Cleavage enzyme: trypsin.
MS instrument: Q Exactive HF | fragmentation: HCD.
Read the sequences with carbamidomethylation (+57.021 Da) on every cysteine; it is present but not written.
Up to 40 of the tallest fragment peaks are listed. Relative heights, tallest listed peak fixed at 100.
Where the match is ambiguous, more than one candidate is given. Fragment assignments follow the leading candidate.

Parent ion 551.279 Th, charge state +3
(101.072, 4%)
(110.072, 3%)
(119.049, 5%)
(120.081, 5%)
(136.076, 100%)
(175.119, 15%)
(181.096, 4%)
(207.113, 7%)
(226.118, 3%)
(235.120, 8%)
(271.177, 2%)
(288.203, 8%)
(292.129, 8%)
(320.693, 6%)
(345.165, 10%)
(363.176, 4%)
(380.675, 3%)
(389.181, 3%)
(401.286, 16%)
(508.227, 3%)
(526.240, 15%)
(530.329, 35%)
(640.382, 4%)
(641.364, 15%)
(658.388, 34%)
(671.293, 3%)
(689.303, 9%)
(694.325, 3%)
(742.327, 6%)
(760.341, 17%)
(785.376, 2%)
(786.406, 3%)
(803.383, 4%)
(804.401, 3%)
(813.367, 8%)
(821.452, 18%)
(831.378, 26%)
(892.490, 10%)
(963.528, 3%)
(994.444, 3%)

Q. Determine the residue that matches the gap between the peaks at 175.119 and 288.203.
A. Between the peaks lies a gap of 113.084, matching leucine or isoleucine (L/I), for which the residue mass is 113.084.

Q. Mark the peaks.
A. 136.076 [Y immonium]; 530.329 [y4]; 658.388 [y5]; 831.378 [b7]; 821.452 [y6]; 760.341 [b6]; 401.286 [y3]; 526.240 [b4]; 641.364 [y5-NH3]; 175.119 [y1]; 892.490 [y7]; 345.165 [b3-H2O]; 689.303 [b5]; 235.120 [b2]; 292.129 [QY internal]; 813.367 [b7-H2O]; 288.203 [y2]; 320.693 [y5-H2O^2]; 742.327 [b6-H2O]; 101.072 [Q immonium]; 363.176 [b3]; 640.382 [y5-H2O]; 803.383 [a7]; 110.072 [H immonium]; 994.444 [b8]; 389.181 [PQY internal]; 508.227 [b4-H2O]; 963.528 [y8]; 671.293 [b5-H2O]; 226.118 [PQ internal]; 380.675 [b6^2]; 271.177 [y2-NH3]

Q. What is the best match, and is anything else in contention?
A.
1) HPQYYAAYQELLR: 0.99

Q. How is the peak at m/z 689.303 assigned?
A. Ion: b5. m/z: 689.303. Corresponds to the first 5 residues (HPQYY), charge 1+.

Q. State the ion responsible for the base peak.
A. m/z 136.076 represents Y immonium, namely the immonium ion of tyrosine.

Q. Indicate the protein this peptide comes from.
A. TOM1-like protein 8 (TOL8, Q9C9Y1), residues 120 to 132; number of other genes with the same peptide: 3.